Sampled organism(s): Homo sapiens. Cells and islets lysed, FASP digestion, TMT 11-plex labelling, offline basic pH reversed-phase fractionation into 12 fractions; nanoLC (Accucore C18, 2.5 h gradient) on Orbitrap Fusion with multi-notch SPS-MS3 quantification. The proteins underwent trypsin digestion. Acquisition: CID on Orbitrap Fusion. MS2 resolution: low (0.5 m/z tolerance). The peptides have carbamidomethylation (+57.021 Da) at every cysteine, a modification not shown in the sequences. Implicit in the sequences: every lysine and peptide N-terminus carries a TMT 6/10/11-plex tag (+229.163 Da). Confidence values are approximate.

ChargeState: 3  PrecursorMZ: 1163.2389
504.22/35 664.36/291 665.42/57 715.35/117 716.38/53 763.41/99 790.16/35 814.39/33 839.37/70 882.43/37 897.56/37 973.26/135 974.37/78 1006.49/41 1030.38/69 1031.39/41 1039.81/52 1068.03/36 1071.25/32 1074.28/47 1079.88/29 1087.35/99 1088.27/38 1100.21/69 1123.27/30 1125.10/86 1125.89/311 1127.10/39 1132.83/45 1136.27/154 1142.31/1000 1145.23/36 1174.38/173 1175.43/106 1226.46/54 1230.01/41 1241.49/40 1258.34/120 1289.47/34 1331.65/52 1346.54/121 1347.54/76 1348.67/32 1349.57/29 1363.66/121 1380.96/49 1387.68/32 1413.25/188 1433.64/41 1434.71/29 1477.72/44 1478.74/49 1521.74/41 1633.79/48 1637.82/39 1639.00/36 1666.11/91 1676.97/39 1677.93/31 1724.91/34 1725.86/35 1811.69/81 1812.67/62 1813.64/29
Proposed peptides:
  RITDVM(ox)ICAGASGVSSCMGDSGGPLVCQK (high)
Mods: oxidation on M6
Chemical formula: C136[13C]8H245N39[15N]2O48S5
Monoisotopic mass: 3486.6803 Da
Assigned peaks: 664.36 (y3), 1174.38 (y9), 973.26 (y6), 1346.54 (y11), 1258.34 (b23^2+), 715.35 (b4), 1175.43 (y9 isotope), 1087.35 (y8), 763.41 (y4), 1811.69 (y15), 974.37 (y6 isotope), 1347.54 (y11 isotope), 1030.38 (y7), 1812.67 (y15 isotope), 665.42 (y3 isotope), 716.38 (b4 isotope), 1478.74 (y12 isotope), 1074.28 (b7), 1477.72 (y12), 1031.39 (y7 isotope), 1433.64 (b11), 1637.82 (y13), 1088.27 (y8 isotope), 882.43 (b15^2+), 1639.00 (y13 isotope), 504.22 (y2), 1289.47 (y10), 814.39 (b5), 1434.71 (b11 isotope)